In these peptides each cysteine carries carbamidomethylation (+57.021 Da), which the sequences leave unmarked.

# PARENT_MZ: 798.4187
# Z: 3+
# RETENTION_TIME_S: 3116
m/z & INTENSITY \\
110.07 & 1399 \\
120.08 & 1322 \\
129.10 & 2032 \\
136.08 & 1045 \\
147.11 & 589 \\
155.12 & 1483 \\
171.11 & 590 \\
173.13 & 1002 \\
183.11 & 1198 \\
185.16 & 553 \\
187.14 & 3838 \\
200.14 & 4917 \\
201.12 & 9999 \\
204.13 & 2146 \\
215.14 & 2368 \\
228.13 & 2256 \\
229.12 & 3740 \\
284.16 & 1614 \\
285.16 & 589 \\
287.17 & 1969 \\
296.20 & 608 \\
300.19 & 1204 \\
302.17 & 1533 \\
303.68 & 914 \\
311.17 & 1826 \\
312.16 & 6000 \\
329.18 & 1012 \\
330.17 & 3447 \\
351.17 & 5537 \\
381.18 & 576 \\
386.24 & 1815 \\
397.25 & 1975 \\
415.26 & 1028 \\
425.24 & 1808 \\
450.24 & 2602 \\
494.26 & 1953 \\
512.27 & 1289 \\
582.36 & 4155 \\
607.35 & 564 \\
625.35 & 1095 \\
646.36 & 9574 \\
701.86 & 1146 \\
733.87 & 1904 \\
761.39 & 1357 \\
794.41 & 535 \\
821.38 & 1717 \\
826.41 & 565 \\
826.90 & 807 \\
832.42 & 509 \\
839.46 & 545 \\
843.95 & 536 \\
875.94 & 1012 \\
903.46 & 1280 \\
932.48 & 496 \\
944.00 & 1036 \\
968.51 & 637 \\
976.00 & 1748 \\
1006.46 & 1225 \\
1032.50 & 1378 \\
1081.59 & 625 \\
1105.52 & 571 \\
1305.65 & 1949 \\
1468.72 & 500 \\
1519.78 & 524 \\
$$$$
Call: N[+0.9840]ITLSLVANPSHLEAADPVVM[+15.9949]GK
Confidence in the match: 0.98
Theoretical neutral mass: 2392.2308 Da; Error: +1.4 ppm; Matched intensity: 74%; Protein: 2-oxoglutarate dehydrogenase complex component E1 (OGDH, Q02218); Protein's organism: Homo sapiens; Measured neutral mass: 2392.234 Da; Residues whose order the peaks leave open: N1-I2, A8-N9, P10-L13, P18-V19
Fragment matches:
m/z 110.07: immonium H
m/z 129.10: y1-H2O
m/z 147.11: y1
m/z 171.11: int. VA
m/z 187.14: int. IT-CO
m/z 201.12: a2
m/z 204.13: y2
m/z 215.14: int. IT
m/z 229.12: b2
m/z 285.16: int. VAN
m/z 287.17: y3-CH4SO
m/z 296.20: int. PVV
m/z 300.19: int. SLV
m/z 302.17: a3
m/z 312.16: b3-H2O
m/z 330.17: b3
m/z 351.17: y3
m/z 386.24: y4-CH4SO
m/z 415.26: int. ITLS
m/z 425.24: b4-H2O
m/z 450.24: y4
m/z 512.27: b5-H2O
m/z 582.36: y6-CH4SO
m/z 625.35: b6-H2O
m/z 646.36: y6
m/z 701.86: y14-CH4SO²⁺
m/z 733.87: y14²⁺
m/z 761.39: y7
m/z 794.41: y16-CH4SO²⁺
m/z 826.41: y16²⁺
m/z 826.90: y16²⁺+i
m/z 832.42: y8
m/z 839.46: y9-CH4SO
m/z 843.95: y17-CH4SO²⁺
m/z 875.94: y17²⁺
m/z 903.46: y9
m/z 932.48: y18²⁺
m/z 944.00: y19-CH4SO²⁺
m/z 968.51: y10-CH4SO
m/z 976.00: y19²⁺
m/z 1032.50: y10
m/z 1081.59: y11-CH4SO

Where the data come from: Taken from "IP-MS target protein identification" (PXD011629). The sample: material: SDS-PAGE gel band of immunoprecipitate; treatment: immunoprecipitation with monoclonal antibody; extract: antibody pull-down, in-gel digest. Peptides were generated by digestion with trypsin. The fragmentation method was HCD.